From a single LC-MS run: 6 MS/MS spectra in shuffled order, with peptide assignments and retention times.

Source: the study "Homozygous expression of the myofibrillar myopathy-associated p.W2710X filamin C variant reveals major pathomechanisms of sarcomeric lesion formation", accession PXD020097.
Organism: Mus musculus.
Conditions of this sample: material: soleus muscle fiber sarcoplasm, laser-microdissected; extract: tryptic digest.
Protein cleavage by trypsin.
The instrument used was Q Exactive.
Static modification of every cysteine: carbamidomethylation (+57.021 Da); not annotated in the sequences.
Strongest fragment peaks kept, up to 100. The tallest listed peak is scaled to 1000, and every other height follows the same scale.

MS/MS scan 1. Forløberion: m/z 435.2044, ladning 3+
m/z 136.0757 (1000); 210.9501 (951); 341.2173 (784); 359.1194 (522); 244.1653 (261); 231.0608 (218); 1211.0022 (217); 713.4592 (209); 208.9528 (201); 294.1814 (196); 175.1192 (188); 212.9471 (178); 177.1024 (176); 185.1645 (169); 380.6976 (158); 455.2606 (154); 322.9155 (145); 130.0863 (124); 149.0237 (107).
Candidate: DDQVYPMNPPK
ID confidence: confident, 99%
Matched peaks:
- y2 +PK, 244.17
- y3 +P, 341.22
- y4 +N, 455.26
- b2 +DD, 231.06
- b3 +Q, 359.12
- y1-NH3, 130.09
- immonium Y, 136.08
tR = 47.6 min

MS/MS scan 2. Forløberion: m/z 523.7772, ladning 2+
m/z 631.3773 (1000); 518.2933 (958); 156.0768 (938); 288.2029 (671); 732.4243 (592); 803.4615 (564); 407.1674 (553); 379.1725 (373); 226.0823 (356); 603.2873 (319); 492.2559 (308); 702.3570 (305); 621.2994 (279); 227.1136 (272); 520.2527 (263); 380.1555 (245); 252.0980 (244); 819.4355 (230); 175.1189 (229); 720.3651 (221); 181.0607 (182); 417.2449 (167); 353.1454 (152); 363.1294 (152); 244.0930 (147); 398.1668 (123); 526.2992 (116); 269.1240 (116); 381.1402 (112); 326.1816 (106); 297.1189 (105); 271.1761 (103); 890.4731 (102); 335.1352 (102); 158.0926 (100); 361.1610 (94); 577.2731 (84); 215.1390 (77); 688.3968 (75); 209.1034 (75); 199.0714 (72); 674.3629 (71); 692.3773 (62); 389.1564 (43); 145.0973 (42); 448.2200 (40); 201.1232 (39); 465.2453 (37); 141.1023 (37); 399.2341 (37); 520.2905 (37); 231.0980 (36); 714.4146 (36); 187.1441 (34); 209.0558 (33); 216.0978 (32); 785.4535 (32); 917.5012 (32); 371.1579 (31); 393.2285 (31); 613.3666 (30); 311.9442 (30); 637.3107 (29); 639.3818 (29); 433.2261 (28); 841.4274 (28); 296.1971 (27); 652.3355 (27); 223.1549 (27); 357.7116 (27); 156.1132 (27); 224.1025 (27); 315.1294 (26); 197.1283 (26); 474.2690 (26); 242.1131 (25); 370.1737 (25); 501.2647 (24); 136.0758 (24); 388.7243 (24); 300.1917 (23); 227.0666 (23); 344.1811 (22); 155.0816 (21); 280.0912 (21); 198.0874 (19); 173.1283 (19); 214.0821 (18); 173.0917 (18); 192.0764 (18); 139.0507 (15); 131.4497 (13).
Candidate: ENATLTELR
ID confidence: confident, 99%
Matched peaks:
- y1 +R, 175.12
- y2 +L, 288.20
- y3 +E, 417.24
- y4 +T, 518.29
- y5 +L, 631.38
- y6 +T, 732.42
- y7 +A, 803.46
- y8 +N, 917.50
- b2 +EN, 244.09
- b3 +A, 315.13
- y1-NH3, 158.09
- y2-NH3, 271.18
- y3-H2O, 399.23
- y4-NH3, 501.26
- y5-H2O, 613.37
- y6-H2O, 714.41
- y6-H2O++, 357.71
- y7-H2O, 785.45
- y7-H2O++, 393.23
- b2-H2O, 226.08
- b2-NH3, 227.07
- b3-H2O, 297.12
- b4-H2O, 398.17
- a2, 216.10
- int. AT-CO, 145.10
- int. AT-H2O, 155.08
- int. AT, 173.09
- int. TL-CO, 187.14
- int. TL-H2O, 197.13
- int. TL, 215.14
- int. TE, 231.10
- int. LTE, 344.18
tR = 38.0 min

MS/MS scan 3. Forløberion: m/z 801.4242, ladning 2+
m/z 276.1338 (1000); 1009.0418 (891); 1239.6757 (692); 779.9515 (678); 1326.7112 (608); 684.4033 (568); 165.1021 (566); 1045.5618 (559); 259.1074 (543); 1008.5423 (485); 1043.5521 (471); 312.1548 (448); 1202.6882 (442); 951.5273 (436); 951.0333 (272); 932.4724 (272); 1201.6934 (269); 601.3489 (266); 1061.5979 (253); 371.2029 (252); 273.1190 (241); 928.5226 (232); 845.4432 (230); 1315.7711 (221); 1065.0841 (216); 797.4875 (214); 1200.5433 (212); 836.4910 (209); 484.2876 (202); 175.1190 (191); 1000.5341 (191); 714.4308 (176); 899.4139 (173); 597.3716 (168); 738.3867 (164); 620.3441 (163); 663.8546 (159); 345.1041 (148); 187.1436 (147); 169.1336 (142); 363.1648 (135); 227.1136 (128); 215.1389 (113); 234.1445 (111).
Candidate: FQSPVDMLSILHSK
ID confidence: confident, 99%
Matched peaks:
- y2 +SK, 234.14
- y3 +H, 371.20
- y4 +L, 484.29
- y5 +I, 597.37
- y6 +S, 684.40
- y7 +L, 797.49
- y8 +M, 928.52
- y9 +D, 1043.55
- y11 +PV, 1239.68
- y11++, 620.34
- y12 +S, 1326.71
- y12++, 663.85
- b2 +FQ, 276.13
- b3 +S, 363.16
- b2-NH3, 259.11
- int. PVD, 312.15
tR = 80.1 min

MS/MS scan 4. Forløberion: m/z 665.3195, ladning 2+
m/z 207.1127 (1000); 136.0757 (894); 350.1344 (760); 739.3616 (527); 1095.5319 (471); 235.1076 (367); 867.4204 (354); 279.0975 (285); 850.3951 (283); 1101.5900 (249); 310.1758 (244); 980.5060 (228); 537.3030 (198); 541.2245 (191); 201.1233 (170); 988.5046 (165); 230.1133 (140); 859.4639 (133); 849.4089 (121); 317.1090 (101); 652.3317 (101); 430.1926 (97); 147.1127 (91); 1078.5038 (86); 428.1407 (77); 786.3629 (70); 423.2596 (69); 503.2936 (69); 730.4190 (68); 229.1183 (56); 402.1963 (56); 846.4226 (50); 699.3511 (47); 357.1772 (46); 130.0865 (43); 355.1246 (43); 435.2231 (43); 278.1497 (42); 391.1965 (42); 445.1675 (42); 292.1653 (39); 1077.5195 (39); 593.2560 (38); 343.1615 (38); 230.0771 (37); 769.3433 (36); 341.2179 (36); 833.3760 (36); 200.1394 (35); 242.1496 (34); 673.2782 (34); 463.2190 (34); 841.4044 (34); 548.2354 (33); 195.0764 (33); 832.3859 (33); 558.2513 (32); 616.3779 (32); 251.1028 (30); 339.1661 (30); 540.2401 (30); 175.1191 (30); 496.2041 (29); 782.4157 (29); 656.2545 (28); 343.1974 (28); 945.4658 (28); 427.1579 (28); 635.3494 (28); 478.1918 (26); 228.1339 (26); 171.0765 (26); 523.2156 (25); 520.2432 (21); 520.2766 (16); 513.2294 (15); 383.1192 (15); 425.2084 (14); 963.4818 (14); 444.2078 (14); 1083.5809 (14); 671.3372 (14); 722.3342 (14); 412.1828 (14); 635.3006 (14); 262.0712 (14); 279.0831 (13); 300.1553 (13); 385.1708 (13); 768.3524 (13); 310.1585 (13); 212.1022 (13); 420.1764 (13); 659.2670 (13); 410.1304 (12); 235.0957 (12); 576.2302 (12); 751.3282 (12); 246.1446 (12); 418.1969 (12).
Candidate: AYDLQSDNLYK
ID confidence: confident, 99%
Matched peaks:
- y1 +K, 147.11
- y2 +Y, 310.18
- y3 +L, 423.26
- y4 +N, 537.30
- y5 +D, 652.33
- y6 +S, 739.36
- y7 +Q, 867.42
- y8 +L, 980.51
- y9 +D, 1095.53
- b2 +AY, 235.11
- b3 +D, 350.13
- b4 +L, 463.22
- y1-NH3, 130.09
- y2-H2O, 292.17
- y4-NH3, 520.28
- y5-NH3, 635.30
- y6-NH3, 722.33
- y7-H2O, 849.41
- y7-NH3, 850.40
- y7-H2O++, 425.21
- y8-NH3, 963.48
- y9-H2O, 1077.52
- y9-NH3, 1078.50
- a2, 207.11
- a4, 435.22
- int. NL-CO, 200.14
- int. DL-CO, 201.12
- int. NL, 228.13
- int. DL, 229.12
- int. DN, 230.08
- int. LQ, 242.15
- int. YD-CO, 251.10
- int. YD, 279.10
- int. SDN, 317.11
- int. DNL, 343.16
- int. DLQ, 357.18
- int. NLY, 391.20
- int. SDNL, 430.19
- int. DLQS, 444.21
- int. QSDN, 445.17
- int. YDLQ, 520.24
- immonium Y, 136.08
Likely interfering peptide: TQLEENISQLR [z=2] - y1 175.12, b2 230.11, b3 343.20, y4 503.29, y5 616.38, y6 730.42, y7 859.46, y8 988.50, y9 1101.59
tR = 48.2 min

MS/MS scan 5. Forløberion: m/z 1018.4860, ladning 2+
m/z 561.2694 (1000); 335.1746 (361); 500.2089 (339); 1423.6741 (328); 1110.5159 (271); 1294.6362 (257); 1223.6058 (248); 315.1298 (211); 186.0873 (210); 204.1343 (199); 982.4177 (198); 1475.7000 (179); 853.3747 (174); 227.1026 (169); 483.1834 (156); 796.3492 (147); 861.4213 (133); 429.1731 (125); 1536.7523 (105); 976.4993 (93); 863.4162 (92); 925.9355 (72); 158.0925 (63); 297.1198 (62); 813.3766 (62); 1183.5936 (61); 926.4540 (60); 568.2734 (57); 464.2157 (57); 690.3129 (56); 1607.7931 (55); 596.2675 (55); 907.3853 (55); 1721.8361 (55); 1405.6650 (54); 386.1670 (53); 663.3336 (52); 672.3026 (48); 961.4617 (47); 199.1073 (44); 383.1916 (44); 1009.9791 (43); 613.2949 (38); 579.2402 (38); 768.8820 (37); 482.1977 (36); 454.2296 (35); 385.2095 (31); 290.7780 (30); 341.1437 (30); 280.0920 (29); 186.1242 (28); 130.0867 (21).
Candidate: NAENAIEALKEYEPEMGK
ID confidence: confident, 99%
Matched peaks:
- y2 +GK, 204.13
- y3 +M, 335.17
- y4 +E, 464.22
- y5 +P, 561.27
- y6 +E, 690.31
- y7 +Y, 853.37
- y8 +E, 982.42
- y9 +K, 1110.52
- y10 +L, 1223.61
- y11 +A, 1294.64
- y12 +E, 1423.67
- y13 +I, 1536.75
- y13++, 768.88
- y14 +A, 1607.79
- y15 +N, 1721.84
- y15++, 861.42
- y16++ +E, 925.94
- y17++ +A, 961.46
- b2 +NA, 186.09
- b3 +E, 315.13
- b4 +N, 429.17
- b5 +A, 500.21
- b6 +I, 613.29
- b8 +EA, 813.38
- b9 +L, 926.45
- b11 +KE, 1183.59
- b13 +YE, 1475.70
- y1-NH3, 130.09
- y2-H2O, 186.12
- y6-H2O, 672.30
- y12-H2O, 1405.67
- b3-H2O, 297.12
- b5-H2O, 482.20
- b5-NH3, 483.18
- b6-NH3, 596.27
- b8-NH3, 796.35
- a2, 158.09
- p-NH3++, 1009.98
- int. EP-CO, 199.11
- int. EP, 227.10
- int. AIEA, 385.21
- int. AENA, 386.17
tR = 66.3 min

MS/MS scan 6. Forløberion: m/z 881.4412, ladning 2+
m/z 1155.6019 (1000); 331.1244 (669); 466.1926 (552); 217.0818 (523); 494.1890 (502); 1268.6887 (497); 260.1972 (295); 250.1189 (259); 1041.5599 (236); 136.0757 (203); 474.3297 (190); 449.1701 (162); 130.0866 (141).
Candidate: TDNYINGEYFATIIK
ID confidence: confident, 99%
Matched peaks:
- y2 +IK, 260.20
- y4 +TI, 474.33
- y9, 1041.56
- y10 +N, 1155.60
- y11 +I, 1268.69
- b2 +TD, 217.08
- b3 +N, 331.12
- b4 +Y, 494.19
- y1-NH3, 130.09
- a4, 466.19
- immonium Y, 136.08
tR = 80.3 min